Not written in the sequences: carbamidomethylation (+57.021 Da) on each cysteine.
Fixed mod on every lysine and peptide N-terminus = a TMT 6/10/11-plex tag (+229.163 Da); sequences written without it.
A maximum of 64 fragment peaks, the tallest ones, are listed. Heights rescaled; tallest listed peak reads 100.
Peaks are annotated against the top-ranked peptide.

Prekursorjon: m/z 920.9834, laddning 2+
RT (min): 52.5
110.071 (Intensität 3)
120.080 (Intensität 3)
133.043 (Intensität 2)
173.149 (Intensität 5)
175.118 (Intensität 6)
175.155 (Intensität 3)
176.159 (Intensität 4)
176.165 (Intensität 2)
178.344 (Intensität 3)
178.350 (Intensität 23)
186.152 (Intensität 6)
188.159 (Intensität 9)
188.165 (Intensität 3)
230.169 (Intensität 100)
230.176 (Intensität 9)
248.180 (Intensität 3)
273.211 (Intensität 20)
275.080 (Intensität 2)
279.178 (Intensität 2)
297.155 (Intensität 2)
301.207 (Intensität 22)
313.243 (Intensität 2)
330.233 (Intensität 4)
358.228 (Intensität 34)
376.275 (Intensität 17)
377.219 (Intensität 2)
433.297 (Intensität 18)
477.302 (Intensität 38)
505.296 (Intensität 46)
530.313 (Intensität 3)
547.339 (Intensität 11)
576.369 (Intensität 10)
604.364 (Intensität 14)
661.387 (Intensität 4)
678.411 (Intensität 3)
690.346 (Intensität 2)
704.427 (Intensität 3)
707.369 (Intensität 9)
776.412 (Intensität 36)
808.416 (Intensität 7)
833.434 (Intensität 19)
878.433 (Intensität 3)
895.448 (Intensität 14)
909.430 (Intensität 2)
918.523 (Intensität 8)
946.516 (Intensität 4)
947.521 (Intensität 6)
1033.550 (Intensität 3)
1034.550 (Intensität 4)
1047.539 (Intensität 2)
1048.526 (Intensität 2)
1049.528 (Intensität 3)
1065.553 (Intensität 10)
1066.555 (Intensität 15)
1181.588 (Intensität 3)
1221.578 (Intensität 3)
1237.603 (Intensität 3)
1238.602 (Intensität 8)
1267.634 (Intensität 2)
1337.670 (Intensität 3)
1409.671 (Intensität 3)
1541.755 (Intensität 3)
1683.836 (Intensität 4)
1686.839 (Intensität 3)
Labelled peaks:
- y1, 376.275
- y2, 433.297
- y3, 547.339
- y4, 707.369
- y5, 808.416
- y6, 895.448
- y8, 1065.553
- y10, 1237.603
- b1, 301.207
- b2, 358.228
- b3, 505.296
- b4, 604.364
- b5, 661.387
- b6, 776.412
- b7, 833.434
- b8, 946.516
- b9, 1033.550
- y3-NH3, 530.313
- y4-NH3, 690.346
- y8-H2O, 1047.539
- y8-NH3, 1048.526
- a1, 273.211
- a2, 330.233
- a3, 477.302
- a4, 576.369
- a8, 918.523
- int CN, 275.080
- imm. F, 120.080
- imm. C(cam), 133.043
- tag ion, 230.169
- y8-NH3 isotope, 1049.528
Peptide call: AGFVGDGISTCNGK
Assignment confidence: near certain, 99%
Modified residues: only the fixed ones; Molecular formula: C73[13C]8H131N19[15N]2O25S; Monoisotopic mass: 1839.9555 Da; Precursor mass error: -1.8 ppm; Share of listed intensity explained: 75%; From protein: Stabilin-1 (Stab1, Q8R4Y4); Protein positions: 2311-2324; Observed mass: 1839.952 Da

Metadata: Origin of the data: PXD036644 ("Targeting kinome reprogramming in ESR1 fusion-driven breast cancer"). The study's record names Homo sapiens and Mus musculus. Enzyme: trypsin. Spectra were recorded on LTQ Orbitrap using HCD fragmentation.